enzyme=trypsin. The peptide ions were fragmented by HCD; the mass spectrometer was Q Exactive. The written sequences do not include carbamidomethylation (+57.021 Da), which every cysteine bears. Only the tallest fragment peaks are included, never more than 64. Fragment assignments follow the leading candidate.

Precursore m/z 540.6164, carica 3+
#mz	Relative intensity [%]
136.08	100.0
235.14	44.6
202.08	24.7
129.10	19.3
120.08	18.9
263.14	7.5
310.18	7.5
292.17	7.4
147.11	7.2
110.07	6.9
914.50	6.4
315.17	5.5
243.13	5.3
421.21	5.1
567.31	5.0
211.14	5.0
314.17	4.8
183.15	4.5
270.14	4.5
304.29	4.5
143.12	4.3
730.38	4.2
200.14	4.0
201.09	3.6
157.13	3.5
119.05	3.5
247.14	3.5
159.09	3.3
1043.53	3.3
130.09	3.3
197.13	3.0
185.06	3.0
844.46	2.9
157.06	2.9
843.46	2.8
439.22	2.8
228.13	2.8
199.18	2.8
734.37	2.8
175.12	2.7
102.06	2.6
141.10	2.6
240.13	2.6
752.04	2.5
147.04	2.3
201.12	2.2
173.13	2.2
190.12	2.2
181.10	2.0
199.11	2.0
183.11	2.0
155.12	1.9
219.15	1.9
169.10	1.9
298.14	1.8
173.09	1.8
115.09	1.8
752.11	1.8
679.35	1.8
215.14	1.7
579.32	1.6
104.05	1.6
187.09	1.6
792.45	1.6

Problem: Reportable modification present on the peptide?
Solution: No reportable modification.

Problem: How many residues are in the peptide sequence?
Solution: A total of 13 residues.

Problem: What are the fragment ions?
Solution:
136.08 → imm. Y
235.14 → a2
202.08 → int(SN)
129.10 → y1-H2O
263.14 → b2
310.18 → y2
292.17 → y2-H2O
147.11 → y1
914.50 → y7
315.17 → int(SNL)
243.13 → int(LE)
421.21 → y3-H2O
567.31 → y4
314.17 → int(LEA)
730.38 → y5
200.14 → int(NL-CO)
201.09 → int(EA)
1043.53 → y8
130.09 → y1-NH3
844.46 → y6 iso1
843.46 → y6
439.22 → y3
228.13 → int(NL)
102.06 → imm. E
173.09 → int(EA-CO)
679.35 → y11^2+
215.14 → int(LE-CO)

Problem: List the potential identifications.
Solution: YVSNLEALYKEYK
Certainty: 0.99

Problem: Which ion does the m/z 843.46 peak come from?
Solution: Peak m/z 843.46 -> y6: the last 6 residues (LYKEYK), charge 1+.

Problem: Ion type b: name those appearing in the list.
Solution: b2.

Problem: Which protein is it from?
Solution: Ion_trans_2 domain-containing protein (A0A1I8F319), residues 172 to 184; number of other genes with the same peptide: 6.

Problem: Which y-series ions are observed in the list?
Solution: y1, y2, y3, y4, y5, y6, y7, y8 and y11.